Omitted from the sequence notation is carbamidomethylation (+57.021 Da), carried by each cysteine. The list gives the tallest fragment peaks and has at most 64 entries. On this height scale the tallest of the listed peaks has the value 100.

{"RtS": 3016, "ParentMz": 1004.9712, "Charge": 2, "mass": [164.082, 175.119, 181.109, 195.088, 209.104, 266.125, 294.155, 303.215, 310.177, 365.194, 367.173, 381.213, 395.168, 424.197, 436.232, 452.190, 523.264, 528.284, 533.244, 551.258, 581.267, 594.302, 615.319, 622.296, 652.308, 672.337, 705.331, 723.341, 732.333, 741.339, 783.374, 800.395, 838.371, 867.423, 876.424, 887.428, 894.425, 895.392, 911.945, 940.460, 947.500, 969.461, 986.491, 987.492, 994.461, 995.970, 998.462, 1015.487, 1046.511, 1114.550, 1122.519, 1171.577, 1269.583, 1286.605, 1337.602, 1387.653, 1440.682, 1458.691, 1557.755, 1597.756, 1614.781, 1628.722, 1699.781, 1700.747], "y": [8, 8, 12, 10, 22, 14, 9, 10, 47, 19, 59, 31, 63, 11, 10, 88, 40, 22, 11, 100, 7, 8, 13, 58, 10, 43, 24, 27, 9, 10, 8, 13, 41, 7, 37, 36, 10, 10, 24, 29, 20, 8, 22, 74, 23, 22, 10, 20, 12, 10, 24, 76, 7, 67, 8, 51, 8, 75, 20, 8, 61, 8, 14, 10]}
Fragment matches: y2 = 310.177, y3 = 381.213, y4 = 528.284, y5 = 615.319, y6 = 672.337, y7 = 800.395, y8 = 887.428, y9 = 1015.487, y10 = 1114.550, y11 = 1171.577, y12 = 1286.605, y13 = 1387.653, y14 = 1458.691, y15 = 1557.755, y16 = 1614.781, y17^2 = 876.424, y18^2 = 911.945, y19^2 = 969.461, b4 = 395.168, b5 = 452.190, b6 = 551.258, b7 = 622.296, b8 = 723.341, b9 = 838.371, b10 = 895.392, b11 = 994.461, b12 = 1122.519, b14 = 1337.602, b16^2 = 741.339, b17 = 1628.722, b18 = 1699.781, y7-NH3 = 783.374, y9-NH3 = 998.462, y12-NH3 = 1269.583, y14-H2O = 1440.682, y16-NH3 = 1597.756, y17-H2O^2 = 867.423, b6-H2O = 533.244, b8-H2O = 705.331, b16-H2O^2 = 732.333, a4 = 367.173, a5 = 424.197, a6 = 523.264, a7 = 594.302, p-H2O^2 = 995.970, internal AH-CO = 181.109, internal HG = 195.088, internal AH = 209.104, internal AHG = 266.125, internal HGV = 294.155, internal AHGV = 365.194
Candidate sequences:
* ADAHGVATN[+0.9840]GVQSQGSFAYK (prob. 0.99)
PTMs: deamidation on N9
Monoisotopic mass: 2007.9286 Da
Backbone bonds with an ion: 18 of 19
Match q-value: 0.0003
Neutral mass: 2007.928 Da

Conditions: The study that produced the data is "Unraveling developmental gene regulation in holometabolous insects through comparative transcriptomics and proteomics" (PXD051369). The sample comes from Bombyx mori. The sample: material: whole animal; time: pupa, day 3 post-pupation; stage: pupa. Proteins were digested with trypsin. Fragmentation by HCD; spectra measured on Orbitrap Exploris 480.